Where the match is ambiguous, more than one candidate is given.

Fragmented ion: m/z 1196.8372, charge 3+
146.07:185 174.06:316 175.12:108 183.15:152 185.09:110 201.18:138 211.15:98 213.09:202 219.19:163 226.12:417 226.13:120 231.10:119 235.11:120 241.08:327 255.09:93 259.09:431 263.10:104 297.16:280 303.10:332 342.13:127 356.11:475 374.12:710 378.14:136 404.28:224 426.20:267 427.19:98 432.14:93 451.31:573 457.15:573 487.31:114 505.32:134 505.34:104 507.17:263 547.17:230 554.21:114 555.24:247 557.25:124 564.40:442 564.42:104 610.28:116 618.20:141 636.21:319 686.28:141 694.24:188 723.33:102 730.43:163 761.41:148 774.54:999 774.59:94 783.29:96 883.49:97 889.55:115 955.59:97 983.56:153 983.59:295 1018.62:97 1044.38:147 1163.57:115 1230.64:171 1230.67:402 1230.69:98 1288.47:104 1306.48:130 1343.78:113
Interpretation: [Acetyl]-MEEDFDMPQAEEMNEDFDLPDEDPILK[iTRAQ8plex] - very likely, 90%
Theoretical neutral mass: 3587.5461 Da; Precursor error: -15.7 ppm; Share of listed intensity explained: 38%; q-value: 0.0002; Taxon: Arachis hypogaea; Precursor neutral mass: 3587.490 Da; Order taken from the database: D6-D18, P20-D21, P24-I25
Peak annotations: 174.06 b1+; 303.10 b2+; 342.13 internal PDE; 426.20 internal PQAE; 432.14 b3+; 451.31 y1+; 457.15 internal PDED; 507.17 internal EDFD; 547.17 b4+; 554.21 internal PDEDP; 555.24 internal PQAEE; 564.40 y2+; 694.24 b5+; 774.54 y4+; 889.55 y5+; 1018.62 y6+; 1230.69 y8+; 1343.78 y9+

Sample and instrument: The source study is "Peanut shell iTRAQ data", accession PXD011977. Sample species: Arachis hypogaea. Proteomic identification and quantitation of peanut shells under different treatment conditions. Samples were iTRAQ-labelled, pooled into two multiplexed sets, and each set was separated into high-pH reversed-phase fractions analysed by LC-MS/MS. The sample: run type: fraction series; material: shell; extract: high-pH reversed-phase peptide fraction; itraq channels: mixed treatment conditions. Digestion of the proteins employed trypsin. Which instrument? TripleTOF 5600.